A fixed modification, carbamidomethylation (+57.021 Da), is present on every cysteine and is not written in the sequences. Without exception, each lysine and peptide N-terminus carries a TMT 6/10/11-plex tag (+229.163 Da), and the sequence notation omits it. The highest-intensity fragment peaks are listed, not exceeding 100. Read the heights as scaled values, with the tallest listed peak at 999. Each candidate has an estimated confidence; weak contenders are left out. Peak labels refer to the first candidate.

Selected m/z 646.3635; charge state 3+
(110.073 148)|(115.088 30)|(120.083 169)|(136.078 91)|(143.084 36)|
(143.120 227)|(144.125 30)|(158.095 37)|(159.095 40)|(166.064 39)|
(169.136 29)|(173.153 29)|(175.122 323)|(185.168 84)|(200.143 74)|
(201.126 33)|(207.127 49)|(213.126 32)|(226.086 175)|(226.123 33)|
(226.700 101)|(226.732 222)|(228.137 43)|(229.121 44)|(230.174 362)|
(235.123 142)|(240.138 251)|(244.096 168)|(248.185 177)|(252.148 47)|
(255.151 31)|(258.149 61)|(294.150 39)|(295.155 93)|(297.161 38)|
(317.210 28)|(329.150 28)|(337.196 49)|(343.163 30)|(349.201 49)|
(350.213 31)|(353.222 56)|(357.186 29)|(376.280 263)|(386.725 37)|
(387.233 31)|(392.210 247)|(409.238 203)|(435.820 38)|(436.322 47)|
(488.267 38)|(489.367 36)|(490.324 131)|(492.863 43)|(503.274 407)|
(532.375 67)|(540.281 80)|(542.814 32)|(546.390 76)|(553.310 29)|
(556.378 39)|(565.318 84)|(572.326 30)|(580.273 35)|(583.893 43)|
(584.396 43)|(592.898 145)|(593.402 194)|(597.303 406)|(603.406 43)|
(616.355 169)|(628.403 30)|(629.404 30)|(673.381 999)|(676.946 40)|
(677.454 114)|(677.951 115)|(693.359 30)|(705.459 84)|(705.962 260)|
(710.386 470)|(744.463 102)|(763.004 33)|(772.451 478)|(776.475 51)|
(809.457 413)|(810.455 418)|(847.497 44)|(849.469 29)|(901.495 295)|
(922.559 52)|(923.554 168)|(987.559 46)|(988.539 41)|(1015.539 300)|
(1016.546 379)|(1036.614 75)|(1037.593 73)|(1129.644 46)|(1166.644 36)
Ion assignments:
ion	m/z
imm H	110.073
y1-NH3	158.095
y1	175.122
NI-CO internal	200.143
DL-CO internal	201.126
PH-CO internal	207.127
EN-H2O internal	226.086
NI internal	228.137
DL internal	229.121
tag ion	230.174
PH internal	235.123
EN internal	244.096
y2-NH3	295.155
b1	317.210
VEN internal	343.163
ENI internal	357.186
y3-NH3	392.210
y3	409.238
b3	503.274
y4	540.281
y5-NH3	580.273
y5	597.303
b4	616.355
b5	673.381
y6-NH3	693.359
y6	710.386
a6	744.463
b6	772.451
y7	809.457
y7+i	810.455
b7	901.495
a8	987.559
b8	1015.539
b8+i	1016.546
Peptide matches:
1. SADLGVENIVIGMPHR - 99%
Molecular formula: C81[13C]4H142N23[15N]O25S | Theoretical neutral mass: 1936.0403 Da | Precursor error: +14.6 ppm | Explained intensity: 60% | Backbone bonds with an ion: 13 of 15 | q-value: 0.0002

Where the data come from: The sample under study is from Arabidopsis thaliana. Recorded for this sample: material: whole seedlings. Enzyme: trypsin. The measurements used Q Exactive as the mass spectrometer and HCD for fragmentation.